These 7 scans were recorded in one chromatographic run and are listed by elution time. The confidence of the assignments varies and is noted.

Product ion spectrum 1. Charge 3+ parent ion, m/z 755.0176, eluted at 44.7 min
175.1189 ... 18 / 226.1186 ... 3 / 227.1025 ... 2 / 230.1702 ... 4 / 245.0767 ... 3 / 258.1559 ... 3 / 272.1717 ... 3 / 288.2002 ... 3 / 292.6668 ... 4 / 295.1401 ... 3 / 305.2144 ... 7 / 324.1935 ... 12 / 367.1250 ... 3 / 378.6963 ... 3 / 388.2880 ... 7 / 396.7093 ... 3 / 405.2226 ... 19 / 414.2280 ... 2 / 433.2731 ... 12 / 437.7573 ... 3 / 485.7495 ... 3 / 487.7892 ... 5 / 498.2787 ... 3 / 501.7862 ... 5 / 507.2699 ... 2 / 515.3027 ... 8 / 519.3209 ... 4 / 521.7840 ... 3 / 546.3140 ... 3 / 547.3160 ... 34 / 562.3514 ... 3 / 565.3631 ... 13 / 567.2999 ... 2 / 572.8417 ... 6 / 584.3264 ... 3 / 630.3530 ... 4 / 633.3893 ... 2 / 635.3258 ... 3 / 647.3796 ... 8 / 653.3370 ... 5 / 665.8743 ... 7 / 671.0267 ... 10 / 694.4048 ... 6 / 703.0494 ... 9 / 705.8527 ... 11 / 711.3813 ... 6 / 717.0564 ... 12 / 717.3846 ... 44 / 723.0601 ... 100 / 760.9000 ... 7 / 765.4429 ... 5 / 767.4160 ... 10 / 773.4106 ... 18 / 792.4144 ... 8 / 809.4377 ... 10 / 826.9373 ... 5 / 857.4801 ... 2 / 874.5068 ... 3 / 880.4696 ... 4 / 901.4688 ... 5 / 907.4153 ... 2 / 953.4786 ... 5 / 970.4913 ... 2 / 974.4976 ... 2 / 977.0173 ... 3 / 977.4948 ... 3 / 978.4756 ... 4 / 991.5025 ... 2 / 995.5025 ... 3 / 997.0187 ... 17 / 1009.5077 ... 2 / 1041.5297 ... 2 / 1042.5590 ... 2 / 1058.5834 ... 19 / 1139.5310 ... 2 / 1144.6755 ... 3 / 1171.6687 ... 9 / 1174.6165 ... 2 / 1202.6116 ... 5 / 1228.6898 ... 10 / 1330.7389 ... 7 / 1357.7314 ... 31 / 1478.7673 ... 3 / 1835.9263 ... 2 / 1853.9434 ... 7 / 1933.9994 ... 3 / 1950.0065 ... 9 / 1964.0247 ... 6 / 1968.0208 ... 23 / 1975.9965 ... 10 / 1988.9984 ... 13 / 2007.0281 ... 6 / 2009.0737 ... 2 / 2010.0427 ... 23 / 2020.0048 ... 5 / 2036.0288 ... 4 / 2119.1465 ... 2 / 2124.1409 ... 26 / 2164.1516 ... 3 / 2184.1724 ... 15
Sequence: (tmtpro)-QNPEQS(ph)ADEDAEK(tmtpro)N
Chance of being right: 0.90
Competing matches: none found
Interpreted peaks:
- b2+, 547.3160
- b4+, 773.4106
- y2+, 565.3631
- b1+, 433.2731
- cleaved tag, 305.2144
- y3+, 694.4048
- b5+, 901.4688
- y4+, 765.4429
- a2+, 519.3209
- y5+, 880.4696
- b6-H3PO4+, 970.4913
- y6+, 1009.5077
- b7-H3PO4+, 1041.5297
- y6-H2O+, 991.5025

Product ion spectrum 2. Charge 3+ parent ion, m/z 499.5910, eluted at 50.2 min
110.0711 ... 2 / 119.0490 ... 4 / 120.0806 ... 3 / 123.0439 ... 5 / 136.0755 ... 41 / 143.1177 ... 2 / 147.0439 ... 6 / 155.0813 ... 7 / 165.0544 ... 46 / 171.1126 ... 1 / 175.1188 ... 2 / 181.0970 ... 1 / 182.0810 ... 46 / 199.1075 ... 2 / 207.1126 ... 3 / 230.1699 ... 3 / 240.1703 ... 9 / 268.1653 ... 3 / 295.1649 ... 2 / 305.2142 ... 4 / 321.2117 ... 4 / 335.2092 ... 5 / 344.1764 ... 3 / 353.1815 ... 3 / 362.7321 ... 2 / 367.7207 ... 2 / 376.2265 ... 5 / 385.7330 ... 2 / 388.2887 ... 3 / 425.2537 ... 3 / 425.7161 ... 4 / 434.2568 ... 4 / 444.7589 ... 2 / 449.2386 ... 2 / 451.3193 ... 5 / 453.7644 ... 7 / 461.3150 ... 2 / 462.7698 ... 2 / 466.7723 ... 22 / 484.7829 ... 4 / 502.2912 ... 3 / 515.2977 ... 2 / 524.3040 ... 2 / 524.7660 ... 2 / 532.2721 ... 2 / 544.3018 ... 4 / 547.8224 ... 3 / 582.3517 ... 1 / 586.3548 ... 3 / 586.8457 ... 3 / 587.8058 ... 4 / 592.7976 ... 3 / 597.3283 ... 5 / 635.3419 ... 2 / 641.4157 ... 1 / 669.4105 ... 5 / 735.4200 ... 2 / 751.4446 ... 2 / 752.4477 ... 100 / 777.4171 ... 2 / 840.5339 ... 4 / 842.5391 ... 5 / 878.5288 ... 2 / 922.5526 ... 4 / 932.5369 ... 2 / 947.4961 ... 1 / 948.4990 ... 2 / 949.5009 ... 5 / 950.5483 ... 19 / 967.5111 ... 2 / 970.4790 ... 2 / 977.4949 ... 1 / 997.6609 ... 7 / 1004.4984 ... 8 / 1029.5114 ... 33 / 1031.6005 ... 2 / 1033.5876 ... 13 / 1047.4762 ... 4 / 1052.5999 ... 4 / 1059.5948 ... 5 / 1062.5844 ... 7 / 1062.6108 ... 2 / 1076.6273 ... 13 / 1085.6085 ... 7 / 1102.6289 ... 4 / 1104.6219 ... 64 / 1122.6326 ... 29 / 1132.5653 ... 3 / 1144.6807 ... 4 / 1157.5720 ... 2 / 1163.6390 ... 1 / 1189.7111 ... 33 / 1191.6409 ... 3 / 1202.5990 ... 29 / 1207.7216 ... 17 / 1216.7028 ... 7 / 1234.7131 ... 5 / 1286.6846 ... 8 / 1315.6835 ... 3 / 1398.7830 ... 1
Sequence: (tmtpro)-RAHT(ph)PTPGIY
Chance of being right: 0.80
Competing matches: (tmtpro)-RAHTPT(ph)PGIY, 0.20
Positional isomers that this scan does not fully resolve.
Interpreted peaks for the first candidate:
- b4-H3PO4+, 752.4477
- b8-H3PO4+, 1104.6219
- y1+, 182.0810
- imm(Y), 136.0755
- b8+, 1202.5990
- b6-H3PO4+, 950.5483
- PG internal, 155.0813
- b3+, 669.4105
- b3++, 335.2092
- cleaved tag, 305.2142
- b4++, 425.7161
- PTPG internal, 353.1815
- b8-H2O++, 592.7976
- b5-H3PO4++, 425.2537
- PGI internal, 268.1653
- b9+, 1315.6835
- y2+, 295.1649
- PT internal, 199.1075
- b7-H3PO4++, 524.3040
- b1+, 461.3150
- b6++, 524.7660
- y5-H2O+, 532.2721
- y4+, 449.2386
- GI-CO internal, 143.1177
- imm(H), 110.0711
- a3+, 641.4157
- GI internal, 171.1126
- PT-H2O internal, 181.0970

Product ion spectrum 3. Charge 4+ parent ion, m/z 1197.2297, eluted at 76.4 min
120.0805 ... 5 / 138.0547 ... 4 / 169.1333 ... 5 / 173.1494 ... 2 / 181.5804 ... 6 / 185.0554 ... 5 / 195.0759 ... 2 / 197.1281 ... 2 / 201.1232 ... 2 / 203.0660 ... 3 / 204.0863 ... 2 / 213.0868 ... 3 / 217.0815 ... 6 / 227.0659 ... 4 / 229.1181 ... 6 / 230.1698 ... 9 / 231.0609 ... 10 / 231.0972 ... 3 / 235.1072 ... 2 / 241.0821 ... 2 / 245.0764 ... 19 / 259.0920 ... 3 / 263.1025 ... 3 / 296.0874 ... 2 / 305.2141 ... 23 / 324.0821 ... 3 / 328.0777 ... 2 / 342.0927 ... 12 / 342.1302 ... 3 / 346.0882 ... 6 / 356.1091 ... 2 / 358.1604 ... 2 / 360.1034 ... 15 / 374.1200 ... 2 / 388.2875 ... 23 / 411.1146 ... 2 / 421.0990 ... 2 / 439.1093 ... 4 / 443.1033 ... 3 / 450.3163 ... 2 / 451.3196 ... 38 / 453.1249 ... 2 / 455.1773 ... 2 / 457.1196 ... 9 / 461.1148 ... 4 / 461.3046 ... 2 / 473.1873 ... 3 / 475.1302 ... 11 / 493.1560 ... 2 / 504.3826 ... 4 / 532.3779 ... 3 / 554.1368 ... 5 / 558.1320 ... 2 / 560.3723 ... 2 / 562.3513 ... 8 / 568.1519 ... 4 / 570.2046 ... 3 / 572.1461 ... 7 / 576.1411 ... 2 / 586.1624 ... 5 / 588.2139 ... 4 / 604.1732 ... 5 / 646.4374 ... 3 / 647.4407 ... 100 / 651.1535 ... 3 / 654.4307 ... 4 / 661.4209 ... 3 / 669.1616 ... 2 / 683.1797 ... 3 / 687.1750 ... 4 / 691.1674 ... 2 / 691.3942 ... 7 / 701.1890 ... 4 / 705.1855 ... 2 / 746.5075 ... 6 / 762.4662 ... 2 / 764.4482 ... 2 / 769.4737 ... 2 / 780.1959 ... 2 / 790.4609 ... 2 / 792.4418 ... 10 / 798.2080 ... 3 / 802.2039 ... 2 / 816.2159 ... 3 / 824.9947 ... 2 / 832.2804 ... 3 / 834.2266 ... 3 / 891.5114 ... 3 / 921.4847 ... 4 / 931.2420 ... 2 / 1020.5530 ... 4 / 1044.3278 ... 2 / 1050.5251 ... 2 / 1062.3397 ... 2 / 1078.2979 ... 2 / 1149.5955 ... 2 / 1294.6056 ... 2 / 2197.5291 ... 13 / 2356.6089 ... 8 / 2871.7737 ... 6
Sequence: LDEDDEDDDEDDEDDEDDDDDDFDEEETEEK(tmtpro)VPVK(tmtpro)
Chance of being right: 0.90
Competing matches: none found
Interpreted peaks:
- y3+, 647.4407
- y1+, 451.3196
- cleaved tag, 305.2141
- DED internal, 360.1034
- DED-H2O internal, 342.0927
- DEDD internal, 475.1302
- TEEK(tmtpro) internal, 792.4418
- EEK(tmtpro) internal, 691.3942
- DDD internal, 346.0882
- b2+, 229.1181
- y4+, 746.5075
- imm(F), 120.0805
- y6++, 654.4307
- b5+, 588.2139
- DDDD internal, 461.1148
- y12++, 1020.5530
- y2-H2O+, 532.3779
- b4+, 473.1873
- b5-H2O+, 570.2046
- EK(tmtpro)V internal, 661.4209
- b7+, 832.2804
- b4-H2O+, 455.1773
- EEK(tmtpro)V internal, 790.4609
- y8++, 769.4737
- b3+, 358.1604
- DDDF internal, 493.1560
- a2+, 201.1232
- y9-H2O++, 824.9947
- b9+, 1062.3397
- DEE-H2O internal, 356.1091
- DEE internal, 374.1200
- b9-H2O+, 1044.3278

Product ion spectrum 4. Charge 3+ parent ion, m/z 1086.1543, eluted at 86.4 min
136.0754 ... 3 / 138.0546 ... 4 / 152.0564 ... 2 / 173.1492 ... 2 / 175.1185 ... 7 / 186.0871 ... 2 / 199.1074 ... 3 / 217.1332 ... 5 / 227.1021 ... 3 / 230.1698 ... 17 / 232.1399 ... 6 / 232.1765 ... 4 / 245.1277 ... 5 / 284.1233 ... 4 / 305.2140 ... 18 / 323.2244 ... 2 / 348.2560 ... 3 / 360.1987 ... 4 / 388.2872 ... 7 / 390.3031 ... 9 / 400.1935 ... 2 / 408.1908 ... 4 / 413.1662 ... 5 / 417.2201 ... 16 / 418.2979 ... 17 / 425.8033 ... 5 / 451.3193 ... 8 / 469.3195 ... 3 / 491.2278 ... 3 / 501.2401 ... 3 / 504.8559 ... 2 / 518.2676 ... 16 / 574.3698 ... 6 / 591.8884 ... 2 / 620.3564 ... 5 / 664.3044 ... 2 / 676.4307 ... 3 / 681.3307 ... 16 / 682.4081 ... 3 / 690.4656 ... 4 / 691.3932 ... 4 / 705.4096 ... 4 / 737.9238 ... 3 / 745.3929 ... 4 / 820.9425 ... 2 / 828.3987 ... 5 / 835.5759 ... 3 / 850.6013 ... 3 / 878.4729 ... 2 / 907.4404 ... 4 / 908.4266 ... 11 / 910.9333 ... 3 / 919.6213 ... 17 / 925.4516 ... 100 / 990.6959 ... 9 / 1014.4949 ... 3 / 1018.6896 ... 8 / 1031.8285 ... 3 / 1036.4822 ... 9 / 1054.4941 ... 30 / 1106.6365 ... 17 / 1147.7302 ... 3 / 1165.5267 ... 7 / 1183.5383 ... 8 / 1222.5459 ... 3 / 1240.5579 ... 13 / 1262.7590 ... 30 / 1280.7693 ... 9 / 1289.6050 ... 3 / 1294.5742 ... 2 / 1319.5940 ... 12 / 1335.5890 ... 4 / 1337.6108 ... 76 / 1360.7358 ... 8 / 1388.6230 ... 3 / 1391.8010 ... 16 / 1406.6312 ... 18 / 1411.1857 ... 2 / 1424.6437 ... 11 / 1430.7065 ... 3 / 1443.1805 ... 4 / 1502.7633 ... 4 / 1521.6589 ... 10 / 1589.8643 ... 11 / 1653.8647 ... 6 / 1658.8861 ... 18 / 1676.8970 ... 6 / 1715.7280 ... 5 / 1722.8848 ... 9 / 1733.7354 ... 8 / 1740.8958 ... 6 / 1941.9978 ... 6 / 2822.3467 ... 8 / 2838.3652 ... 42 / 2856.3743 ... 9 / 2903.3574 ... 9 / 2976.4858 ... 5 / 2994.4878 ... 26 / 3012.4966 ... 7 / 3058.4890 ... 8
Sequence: (tmtpro)-LK(tmtpro)S(ph)VEDEM(ox)DS(ph)PGEEPFYTGQGR via the M+1 peak
Chance of being right: 0.99
Competing matches: none found
Interpreted peaks:
- y8+, 925.4516
- y12+, 1337.6108
- y9+, 1054.4941
- b6-H3PO4+, 1262.7590
- y13-H3PO4+, 1406.6312
- cleaved tag, 305.2140
- b3-H3PO4+, 919.6213
- b1+, 418.2979
- y5+, 518.2676
- b7-H3PO4+, 1391.8010
- y4+, 417.2201
- y6+, 681.3307
- y11+, 1240.5579
- y12-H2O+, 1319.5940
- y8-NH3+, 908.4266
- y14-H3PO4+, 1521.6589
- y9-H2O+, 1036.4822
- a1+, 390.3031
- y10+, 1183.5383
- b4-H3PO4+, 1018.6896
- b6+, 1360.7358
- y1+, 175.1185
- y10-H2O+, 1165.5267
- b5-H3PO4++, 574.3698
- y2+, 232.1399
- b9-H3PO4+, 1653.8647
- y7+, 828.3987
- PF internal, 245.1277
- b2++, 425.8033
- PGEE internal, 413.1662
- PF-CO internal, 217.1332
- PFY internal, 408.1908
- y8-H2O+, 907.4404
- PGE internal, 284.1233
- y3+, 360.1987
- b7++, 745.3929
- b2+, 850.6013
- EP internal, 227.1021
- y5-NH3+, 501.2401
- imm(Y), 136.0754
- y11-H2O+, 1222.5459
- b10-H3PO4++, 910.9333
- b5-H3PO4+, 1147.7302
- EP-CO internal, 199.1074
- GQ internal, 186.0871
- y6-NH3+, 664.3044
- y4-NH3+, 400.1935

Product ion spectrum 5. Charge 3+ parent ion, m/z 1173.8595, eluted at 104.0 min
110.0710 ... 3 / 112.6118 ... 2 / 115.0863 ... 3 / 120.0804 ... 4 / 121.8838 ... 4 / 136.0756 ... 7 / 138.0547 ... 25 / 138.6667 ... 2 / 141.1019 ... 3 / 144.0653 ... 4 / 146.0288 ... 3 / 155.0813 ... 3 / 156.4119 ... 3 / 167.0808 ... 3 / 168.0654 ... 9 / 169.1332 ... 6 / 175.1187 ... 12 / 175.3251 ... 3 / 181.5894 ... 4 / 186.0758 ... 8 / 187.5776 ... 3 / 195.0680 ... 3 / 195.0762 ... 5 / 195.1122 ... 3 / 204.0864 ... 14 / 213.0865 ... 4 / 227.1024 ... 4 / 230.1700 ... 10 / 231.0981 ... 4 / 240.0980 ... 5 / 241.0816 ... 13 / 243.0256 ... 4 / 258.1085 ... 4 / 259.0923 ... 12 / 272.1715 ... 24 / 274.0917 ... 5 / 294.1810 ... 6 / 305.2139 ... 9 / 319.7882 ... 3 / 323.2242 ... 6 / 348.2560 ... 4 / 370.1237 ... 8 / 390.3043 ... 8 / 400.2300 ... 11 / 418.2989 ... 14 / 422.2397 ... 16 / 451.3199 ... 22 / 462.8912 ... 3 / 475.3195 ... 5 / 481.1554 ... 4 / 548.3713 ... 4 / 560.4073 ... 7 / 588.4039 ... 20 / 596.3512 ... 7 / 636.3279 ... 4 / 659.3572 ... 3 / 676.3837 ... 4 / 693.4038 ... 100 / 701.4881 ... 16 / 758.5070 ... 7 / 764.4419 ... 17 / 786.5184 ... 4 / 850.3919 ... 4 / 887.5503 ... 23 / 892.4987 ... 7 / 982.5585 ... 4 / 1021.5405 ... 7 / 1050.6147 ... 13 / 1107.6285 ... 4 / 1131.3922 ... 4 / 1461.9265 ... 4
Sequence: (tmtpro)-IGLLGEYGGDS(ph)DYEEEEEEEQAPPVQPR
Chance of being right: 0.60
Competing matches: (tmtpro)-IGLLGEYGGDSDY(ph)EEEEEEEQAPPVQPR, 0.40
Positional isomers that this scan does not fully resolve.
Interpreted peaks for the first candidate:
- y6+, 693.4038
- y2+, 272.1715
- b6+, 887.5503
- b3+, 588.4039
- y7+, 764.4419
- b4+, 701.4881
- PPVQ internal, 422.2397
- b1+, 418.2989
- EE-H2O internal, 241.0816
- b7+, 1050.6147
- y1+, 175.1187
- EE internal, 259.0923
- y3+, 400.2300
- cleaved tag, 305.2139
- a1+, 390.3043
- a3+, 560.4073
- y5+, 596.3512
- b5+, 758.5070
- y9+, 1021.5405
- y8+, 892.4987
- imm(Y), 136.0756
- PPV internal, 294.1810
- b2+, 475.3195
- EQ-H2O internal, 240.0980
- EE-CO internal, 231.0981
- EQ internal, 258.1085
- y6-NH3+, 676.3837
- b8+, 1107.6285
- PP internal, 195.1122

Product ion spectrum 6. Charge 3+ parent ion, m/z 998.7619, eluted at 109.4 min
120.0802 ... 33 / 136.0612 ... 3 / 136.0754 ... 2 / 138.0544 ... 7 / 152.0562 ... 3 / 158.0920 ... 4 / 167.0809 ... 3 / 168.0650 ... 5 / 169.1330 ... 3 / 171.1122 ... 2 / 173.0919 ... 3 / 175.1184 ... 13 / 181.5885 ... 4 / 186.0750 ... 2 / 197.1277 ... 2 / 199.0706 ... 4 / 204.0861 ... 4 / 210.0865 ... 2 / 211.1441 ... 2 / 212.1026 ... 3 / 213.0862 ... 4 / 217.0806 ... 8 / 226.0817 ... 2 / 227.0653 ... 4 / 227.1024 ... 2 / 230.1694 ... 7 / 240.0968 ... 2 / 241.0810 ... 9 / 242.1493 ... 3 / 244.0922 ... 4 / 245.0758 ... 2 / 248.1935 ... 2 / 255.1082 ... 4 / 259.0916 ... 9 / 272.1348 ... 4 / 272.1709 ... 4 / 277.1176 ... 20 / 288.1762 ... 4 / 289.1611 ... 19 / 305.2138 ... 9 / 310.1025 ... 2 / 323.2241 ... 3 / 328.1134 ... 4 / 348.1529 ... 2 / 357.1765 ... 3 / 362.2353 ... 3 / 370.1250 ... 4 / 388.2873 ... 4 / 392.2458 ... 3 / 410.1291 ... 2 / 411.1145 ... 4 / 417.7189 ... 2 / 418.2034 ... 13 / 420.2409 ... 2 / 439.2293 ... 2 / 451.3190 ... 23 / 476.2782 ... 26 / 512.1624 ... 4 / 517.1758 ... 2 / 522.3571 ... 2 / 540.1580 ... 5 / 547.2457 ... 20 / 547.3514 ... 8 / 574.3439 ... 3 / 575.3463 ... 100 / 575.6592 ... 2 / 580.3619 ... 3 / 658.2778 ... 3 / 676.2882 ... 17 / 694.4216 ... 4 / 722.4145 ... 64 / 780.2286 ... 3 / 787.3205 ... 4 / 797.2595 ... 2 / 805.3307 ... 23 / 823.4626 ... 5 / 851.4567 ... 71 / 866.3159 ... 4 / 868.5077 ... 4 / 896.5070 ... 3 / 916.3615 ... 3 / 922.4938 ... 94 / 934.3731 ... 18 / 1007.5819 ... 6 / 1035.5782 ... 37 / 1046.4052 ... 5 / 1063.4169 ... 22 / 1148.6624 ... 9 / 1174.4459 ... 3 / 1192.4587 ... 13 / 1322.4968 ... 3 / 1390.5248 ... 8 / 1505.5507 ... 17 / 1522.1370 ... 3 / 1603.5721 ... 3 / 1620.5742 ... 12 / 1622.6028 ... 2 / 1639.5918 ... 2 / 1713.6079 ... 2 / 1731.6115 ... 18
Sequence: (tmtpro)-GNVFEALIQDDS(ph)EEEEEEEENR
Chance of being right: 0.99
Competing matches: none found
Interpreted peaks:
- b3+, 575.3463
- b6+, 922.4938
- b5+, 851.4567
- b4+, 722.4145
- b7+, 1035.5782
- imm(F), 120.0802
- b2+, 476.2782
- y6+, 805.3307
- y8+, 1063.4169
- y4+, 547.2457
- FE internal, 277.1176
- y2+, 289.1611
- y7+, 934.3731
- y12-H3PO4+, 1505.5507
- y5+, 676.2882
- y1+, 175.1184
- y3+, 418.2034
- y9+, 1192.4587
- y13-H3PO4+, 1620.5742
- b8+, 1148.6624
- cleaved tag, 305.2138
- EE-H2O internal, 241.0810
- EE internal, 259.0916
- y11-H3PO4+, 1390.5248
- a3+, 547.3514
- a7+, 1007.5819
- a5+, 823.4626
- a4+, 694.4216
- QD internal, 244.0922
- y6-H2O+, 787.3205
- y1-NH3+, 158.0920
- y2-NH3+, 272.1348
- b1+, 362.2353
- IQD internal, 357.1765
- y9-H2O+, 1174.4459
- y7-H2O+, 916.3615
- y5-H2O+, 658.2778
- IQ internal, 242.1493
- FEA internal, 348.1529
- EEEE internal, 517.1758

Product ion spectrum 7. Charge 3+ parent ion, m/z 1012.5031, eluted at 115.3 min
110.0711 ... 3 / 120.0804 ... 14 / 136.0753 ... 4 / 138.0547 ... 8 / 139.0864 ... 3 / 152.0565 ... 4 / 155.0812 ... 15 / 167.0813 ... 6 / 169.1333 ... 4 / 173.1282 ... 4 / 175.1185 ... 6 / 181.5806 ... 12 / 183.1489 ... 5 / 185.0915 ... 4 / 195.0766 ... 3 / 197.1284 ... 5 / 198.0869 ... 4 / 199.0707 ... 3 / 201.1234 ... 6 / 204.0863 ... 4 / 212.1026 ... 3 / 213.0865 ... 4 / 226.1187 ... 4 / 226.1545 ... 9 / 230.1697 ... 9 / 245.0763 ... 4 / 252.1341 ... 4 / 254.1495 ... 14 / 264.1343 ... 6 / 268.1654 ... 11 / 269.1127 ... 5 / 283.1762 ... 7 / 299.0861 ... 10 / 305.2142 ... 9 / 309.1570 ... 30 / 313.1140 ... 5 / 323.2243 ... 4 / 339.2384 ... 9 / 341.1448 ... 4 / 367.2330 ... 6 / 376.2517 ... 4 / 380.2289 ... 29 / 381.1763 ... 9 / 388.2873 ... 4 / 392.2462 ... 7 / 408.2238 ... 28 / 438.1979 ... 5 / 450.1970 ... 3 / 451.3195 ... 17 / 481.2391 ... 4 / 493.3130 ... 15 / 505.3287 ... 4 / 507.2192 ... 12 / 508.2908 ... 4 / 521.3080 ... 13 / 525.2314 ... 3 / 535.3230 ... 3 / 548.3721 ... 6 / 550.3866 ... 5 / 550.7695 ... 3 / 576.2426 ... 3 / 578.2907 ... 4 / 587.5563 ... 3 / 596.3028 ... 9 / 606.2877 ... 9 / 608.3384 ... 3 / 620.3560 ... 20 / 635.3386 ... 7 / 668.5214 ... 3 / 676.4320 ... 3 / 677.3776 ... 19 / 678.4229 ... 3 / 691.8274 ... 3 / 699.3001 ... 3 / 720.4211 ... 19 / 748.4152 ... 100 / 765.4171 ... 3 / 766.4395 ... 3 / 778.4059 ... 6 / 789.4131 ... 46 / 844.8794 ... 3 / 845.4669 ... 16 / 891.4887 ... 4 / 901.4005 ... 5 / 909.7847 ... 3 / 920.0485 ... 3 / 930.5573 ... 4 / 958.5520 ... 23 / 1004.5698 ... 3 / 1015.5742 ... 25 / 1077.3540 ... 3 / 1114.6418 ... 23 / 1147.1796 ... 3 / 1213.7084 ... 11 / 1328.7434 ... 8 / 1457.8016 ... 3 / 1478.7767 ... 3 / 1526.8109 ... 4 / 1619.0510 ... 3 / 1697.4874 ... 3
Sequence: (tmtpro)-SLDGAPIGVVDQS(ph)PPGEGSVPGPGVISY
Chance of being right: 0.60
Competing matches: (tmtpro)-SLDGAPIGVVDQSPPGEGS(ph)VPGPGVISY, 0.35
Positional isomers that this scan does not fully resolve.
Interpreted peaks for the first candidate:
- b5+, 748.4152
- y8+, 789.4131
- PGPG internal, 309.1570
- PGPGV internal, 408.2238
- b8+, 1015.5742
- b9+, 1114.6418
- b7+, 958.5520
- b3+, 620.3560
- b4+, 677.3776
- a5+, 720.4211
- b6+, 845.4669
- VPG internal, 254.1495
- PGPGVI internal, 521.3080
- PIG internal, 268.1654
- b10+, 1213.7084
- cleaved tag, 305.2142
- PPGE internal, 381.1763
- b11+, 1328.7434
- b1+, 392.2462
- y6+, 635.3386
- PIGV internal, 367.2330
- PPGEG internal, 438.1979
- y2+, 269.1127
- b2+, 505.3287
- PPG internal, 252.1341
- GAP internal, 226.1187
- a7+, 930.5573
- imm(Y), 136.0753
- DGAP internal, 341.1448
- PPGEGS internal, 525.2314
- GPG internal, 212.1026

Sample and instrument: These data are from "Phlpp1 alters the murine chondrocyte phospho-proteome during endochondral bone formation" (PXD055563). The sample analysed here came from Mus musculus. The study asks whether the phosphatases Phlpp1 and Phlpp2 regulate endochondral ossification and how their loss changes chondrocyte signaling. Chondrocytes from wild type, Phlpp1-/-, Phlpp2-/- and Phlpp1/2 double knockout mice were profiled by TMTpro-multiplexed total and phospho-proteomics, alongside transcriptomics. Experimental condition: material: chondrocytes; extract: phosphopeptide enriched (Fe-NTA); fraction: 04. Protease used: trypsin. MS/MS acquired on Orbitrap Fusion Lumos.